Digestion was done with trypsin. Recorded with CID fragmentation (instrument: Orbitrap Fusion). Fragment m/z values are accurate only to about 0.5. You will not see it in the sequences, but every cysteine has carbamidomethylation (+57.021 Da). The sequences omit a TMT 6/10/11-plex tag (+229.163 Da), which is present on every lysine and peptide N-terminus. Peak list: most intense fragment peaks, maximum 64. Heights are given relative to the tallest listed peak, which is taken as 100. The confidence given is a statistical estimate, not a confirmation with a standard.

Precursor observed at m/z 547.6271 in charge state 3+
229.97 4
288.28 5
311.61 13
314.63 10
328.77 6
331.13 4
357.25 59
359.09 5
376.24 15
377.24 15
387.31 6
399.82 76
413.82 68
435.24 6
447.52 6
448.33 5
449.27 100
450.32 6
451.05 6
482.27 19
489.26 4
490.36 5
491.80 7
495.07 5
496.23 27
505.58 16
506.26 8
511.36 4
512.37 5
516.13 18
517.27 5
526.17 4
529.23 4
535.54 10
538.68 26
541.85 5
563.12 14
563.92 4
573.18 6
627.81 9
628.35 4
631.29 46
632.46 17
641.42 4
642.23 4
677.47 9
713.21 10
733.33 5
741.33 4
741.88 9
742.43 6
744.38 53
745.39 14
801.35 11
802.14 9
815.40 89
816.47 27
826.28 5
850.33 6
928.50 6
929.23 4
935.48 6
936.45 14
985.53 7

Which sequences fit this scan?
EHCGIALDEVLR (0.99)

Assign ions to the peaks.
y2 288.28; a1 331.13; b4++ 357.25; b1 359.09; y3 387.31; b5++ 413.82; b6++ 449.27; b2 496.23; b7++ 505.58; y4 516.13; y4 M+1 517.27; b8++ 563.12; y10++ 573.18; b9++ 627.81; y5 631.29; y5 M+1 632.46; b10++ 677.47; b4 713.21; y6 744.38; y6 M+1 745.39; y7 815.40; y7 M+1 816.47; b5 826.28; y8 928.50; y9 985.53

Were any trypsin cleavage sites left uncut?
No.

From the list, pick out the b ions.
b1, b2, b4, b5, b6, b7, b8, b9 and b10.